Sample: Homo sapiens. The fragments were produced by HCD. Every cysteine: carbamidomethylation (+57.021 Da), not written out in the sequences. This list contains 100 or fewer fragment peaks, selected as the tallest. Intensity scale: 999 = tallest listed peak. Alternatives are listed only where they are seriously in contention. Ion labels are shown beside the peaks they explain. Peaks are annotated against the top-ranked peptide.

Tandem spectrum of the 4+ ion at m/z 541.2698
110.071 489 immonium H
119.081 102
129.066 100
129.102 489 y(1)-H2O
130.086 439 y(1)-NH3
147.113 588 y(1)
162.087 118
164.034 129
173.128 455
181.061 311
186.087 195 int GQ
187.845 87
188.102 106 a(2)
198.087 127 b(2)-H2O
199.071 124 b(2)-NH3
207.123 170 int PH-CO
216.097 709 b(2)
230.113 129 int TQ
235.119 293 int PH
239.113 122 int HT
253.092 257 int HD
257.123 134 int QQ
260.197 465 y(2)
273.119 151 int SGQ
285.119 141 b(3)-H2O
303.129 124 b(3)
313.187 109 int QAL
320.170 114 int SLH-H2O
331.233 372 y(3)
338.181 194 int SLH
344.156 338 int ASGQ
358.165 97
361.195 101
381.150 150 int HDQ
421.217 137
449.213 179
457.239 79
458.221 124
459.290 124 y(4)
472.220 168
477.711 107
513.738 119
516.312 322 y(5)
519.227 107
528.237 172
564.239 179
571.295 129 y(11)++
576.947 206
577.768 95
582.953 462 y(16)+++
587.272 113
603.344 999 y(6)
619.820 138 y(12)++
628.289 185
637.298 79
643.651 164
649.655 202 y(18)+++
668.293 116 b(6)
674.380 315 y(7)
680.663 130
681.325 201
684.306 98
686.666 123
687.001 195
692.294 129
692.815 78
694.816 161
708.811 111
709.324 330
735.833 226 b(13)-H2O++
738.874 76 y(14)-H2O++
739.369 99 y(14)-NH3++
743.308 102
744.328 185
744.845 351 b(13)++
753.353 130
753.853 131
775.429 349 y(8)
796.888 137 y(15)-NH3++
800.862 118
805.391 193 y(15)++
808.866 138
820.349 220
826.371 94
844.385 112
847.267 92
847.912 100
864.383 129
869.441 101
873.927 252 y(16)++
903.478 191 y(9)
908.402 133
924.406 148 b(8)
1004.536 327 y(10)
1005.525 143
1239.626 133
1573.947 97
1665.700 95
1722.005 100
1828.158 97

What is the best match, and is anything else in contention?
SQSLHDQQPHTQTASGQALK [99%]